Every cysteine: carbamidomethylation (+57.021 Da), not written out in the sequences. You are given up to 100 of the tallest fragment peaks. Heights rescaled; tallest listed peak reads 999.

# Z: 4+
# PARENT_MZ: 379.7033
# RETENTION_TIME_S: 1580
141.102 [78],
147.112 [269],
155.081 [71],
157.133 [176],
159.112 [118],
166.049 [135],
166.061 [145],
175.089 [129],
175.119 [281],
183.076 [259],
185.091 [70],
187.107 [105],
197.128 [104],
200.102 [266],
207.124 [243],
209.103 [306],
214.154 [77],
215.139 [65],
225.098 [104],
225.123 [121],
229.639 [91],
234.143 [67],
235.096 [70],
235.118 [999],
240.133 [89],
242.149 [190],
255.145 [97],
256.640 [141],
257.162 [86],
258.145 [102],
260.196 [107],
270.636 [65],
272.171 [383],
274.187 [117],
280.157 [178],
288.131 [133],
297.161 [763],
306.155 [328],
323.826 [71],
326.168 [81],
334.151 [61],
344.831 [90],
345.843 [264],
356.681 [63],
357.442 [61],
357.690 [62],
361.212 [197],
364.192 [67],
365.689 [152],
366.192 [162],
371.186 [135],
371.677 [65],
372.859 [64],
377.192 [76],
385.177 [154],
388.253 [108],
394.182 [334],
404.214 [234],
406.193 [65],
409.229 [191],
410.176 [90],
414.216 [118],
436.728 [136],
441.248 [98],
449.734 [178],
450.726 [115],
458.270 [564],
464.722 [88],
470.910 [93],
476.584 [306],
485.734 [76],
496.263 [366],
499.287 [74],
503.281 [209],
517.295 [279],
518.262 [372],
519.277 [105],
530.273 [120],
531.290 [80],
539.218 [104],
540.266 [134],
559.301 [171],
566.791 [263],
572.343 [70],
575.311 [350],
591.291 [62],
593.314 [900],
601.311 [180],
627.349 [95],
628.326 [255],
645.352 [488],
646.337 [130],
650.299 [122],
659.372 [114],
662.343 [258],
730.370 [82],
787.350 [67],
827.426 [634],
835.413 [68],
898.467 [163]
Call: AQLAPHAPHPSHPR
Est. probability: 0.99
PTMs: none
Elemental formula: C67H102N24O17
Error: -0.9 ppm
Backbone bonds with an ion: 11 of 13
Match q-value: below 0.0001
Source protein: Stromal interaction molecule 2 (STIM2, Q9P246)
Location: 529-542
Precursor neutral mass: 1514.784 Da
Assignments: 175.119 (y1), 272.171 (y2), 409.229 (y3), 496.263 (y4), 593.314 (y5), 297.161 (y5^2), 730.370 (y6), 365.689 (y6^2), 827.426 (y7), 414.216 (y7^2), 898.467 (y8), 449.734 (y8^2), 518.262 (y9^2), 345.843 (y9^3), 566.791 (y10^2), 200.102 (b2), 255.145 (y2-NH3), 356.681 (y6-H2O^2), 183.076 (b2-NH3), 601.311 (b6-NH3), 662.343 (b13-H2O^2), 306.155 (APH internal), 377.192 (APHA internal), 540.266 (PHAPH internal)

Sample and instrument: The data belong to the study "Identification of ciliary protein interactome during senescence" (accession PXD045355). Derived from Homo sapiens. Sample conditions: strain: RPTEC/TERT1; material: renal proximal tubular epithelial cells; genotype: APEX2 only; extract: streptavidin enrichment of biotinylated proteins. Digestion protease: trypsin. The data come from Q Exactive.